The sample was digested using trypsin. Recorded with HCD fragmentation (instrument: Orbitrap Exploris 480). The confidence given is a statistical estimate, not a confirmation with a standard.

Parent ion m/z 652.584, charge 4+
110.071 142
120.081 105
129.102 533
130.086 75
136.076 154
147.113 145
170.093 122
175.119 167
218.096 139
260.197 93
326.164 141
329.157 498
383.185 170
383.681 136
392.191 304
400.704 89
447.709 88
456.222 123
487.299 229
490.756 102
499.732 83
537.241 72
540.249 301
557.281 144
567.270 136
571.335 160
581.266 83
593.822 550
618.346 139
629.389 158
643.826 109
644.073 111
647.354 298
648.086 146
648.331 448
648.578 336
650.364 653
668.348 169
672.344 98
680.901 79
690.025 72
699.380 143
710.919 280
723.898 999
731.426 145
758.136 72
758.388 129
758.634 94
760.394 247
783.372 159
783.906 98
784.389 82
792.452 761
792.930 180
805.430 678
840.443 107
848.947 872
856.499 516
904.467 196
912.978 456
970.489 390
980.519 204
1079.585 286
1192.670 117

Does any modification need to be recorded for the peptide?
No, none.

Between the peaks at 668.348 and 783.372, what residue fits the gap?
A gap of 115.024 fits aspartate (D), residue mass 115.027.

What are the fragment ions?
175.12 = y1+ +R; 487.30 = y4+ +QIA; 699.38 = y6+ +PD; 593.82 = y10++; 650.36 = y11++ +L; 723.90 = y12++ +F; 805.43 = y13++ +Y; 848.95 = y14++ +S; 912.98 = y15++ +Q; 970.49 = y16++ +D; 690.03 = y17+++ +K; 760.39 = y19+++ +PN; 329.16 = b3+ +GRD; 540.25 = b5+ +PN; 668.35 = b6+ +K; 783.37 = b7+ +D; 392.19 = b7++; 456.22 = b8++ +Q; 499.73 = b9++ +S; 581.27 = b10++ +Y; 904.47 = y15-NH3++; 326.16 = b6-NH3++; 383.19 = b7-H2O++; 383.68 = b7-NH3++; 447.71 = b8-NH3++; 648.09 = precursor-H2O++++; 648.33 = precursor-NH3++++; 120.08 = imm. F; 136.08 = imm. Y; 648.58 = precursor-NH3++++ 13C

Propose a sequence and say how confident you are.
GRDPNKDQSYFLSLMRPDQIAR
Confidence in the match: 99%
Alternatives: nothing close

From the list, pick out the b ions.
b3, b5, b6, b7, b8, b9 and b10.